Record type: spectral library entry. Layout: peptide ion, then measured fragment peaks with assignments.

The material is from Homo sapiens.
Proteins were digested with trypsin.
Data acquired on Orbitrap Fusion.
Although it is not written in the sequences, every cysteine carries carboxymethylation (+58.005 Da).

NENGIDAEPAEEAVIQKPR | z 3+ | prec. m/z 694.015
129.1029=6%
130.0652=32%
136.0759=7%
159.0773=6% "DA-28 internal"
159.0921=7%
169.0978=6% "PA internal"
172.0724=7% "NG internal"
173.4668=26%
185.0555=7%
187.0711=6% "DA internal"
199.0727=8%
216.0985=26% "a2"
226.0826=23% "b2-18"
244.0935=34% "b2"
246.1573=5%
272.1727=20% "y2"
286.1386=7%
298.1415=6% "AEP internal"
316.1138=5% "DAE internal"
329.1098=7%
351.1683=5%
358.1367=7% "b3"
369.1799=8% "AEPA internal"
396.1922=6%
400.2689=10% "y3"
415.1602=12% "b4"
427.1851=9% "EPAE internal"
481.3827=6%
481.4852=6%
481.5657=6%
483.2214=6%
498.2211=10% "PAEEA internal"
500.2560=6%
528.3290=21% "y4"
535.3124=6% "y9^2+"
560.2822=34%
600.2704=8%
610.8450=7% "y11-17^2+"
619.3532=100% "y11^2+"
641.4141=30% "y5"
659.3515=20%
665.2765=6%
674.8698=15% "y12-18^2+"
684.3843=10%
719.3989=11% "y13^2+"
719.8983=15% "y13^2+ M+1"
740.4818=21% "y6"
776.9084=35% "y14^2+"
777.4100=36% "y14^2+ M+1"
811.5192=20% "y7"
822.4122=12%
833.4442=6% "y15^2+"
861.9586=6% "y16^2+"
862.4604=18%
910.4628=6% "y17-17^2+"
918.9825=14% "y17^2+"
940.5685=19% "y8"
989.0031=10%
989.4907=6%
1069.6062=9% "y9"
1070.6042=9% "y9 M+1"
1140.6522=7% "y10"
1237.6990=52% "y11"
1366.7505=6% "y12"
Certainty: very high